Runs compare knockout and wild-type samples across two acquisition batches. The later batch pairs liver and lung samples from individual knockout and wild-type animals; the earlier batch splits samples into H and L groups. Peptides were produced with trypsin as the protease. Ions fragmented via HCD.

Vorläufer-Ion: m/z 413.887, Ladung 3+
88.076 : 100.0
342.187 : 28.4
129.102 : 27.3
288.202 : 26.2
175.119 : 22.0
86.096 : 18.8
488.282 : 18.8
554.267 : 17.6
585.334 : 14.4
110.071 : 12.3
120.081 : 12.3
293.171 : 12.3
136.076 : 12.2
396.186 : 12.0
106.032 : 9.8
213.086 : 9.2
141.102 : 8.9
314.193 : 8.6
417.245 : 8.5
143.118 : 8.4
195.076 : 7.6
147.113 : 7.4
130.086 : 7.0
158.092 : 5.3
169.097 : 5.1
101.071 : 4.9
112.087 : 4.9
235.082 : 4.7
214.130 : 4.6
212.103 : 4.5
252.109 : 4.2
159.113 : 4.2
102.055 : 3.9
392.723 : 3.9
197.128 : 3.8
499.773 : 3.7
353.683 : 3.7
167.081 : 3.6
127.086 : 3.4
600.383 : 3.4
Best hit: [Carbamidomethyl]-RQPDTPAELR, very likely
Elemental formula: C51H86N18O18
Matched intensity: 41%
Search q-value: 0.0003
Precursor neutral mass: 1238.639 Da
Residues the ladder does not order: P3-D4
Ion assignments: b_2 = 342.187 | y_2 = 288.202 | y_1 = 175.119 | imm. L/I = 86.096 | y_4 = 488.282 | b_4 = 554.267 | y_5 = 585.334 | y_5^2+ = 293.171 | a_2 = 314.193 | y_3 = 417.245 | y_1-NH3 = 158.092 | imm. Q = 101.071 | imm. R-NH3 = 112.087 | b_1 = 214.130 | imm. E = 102.055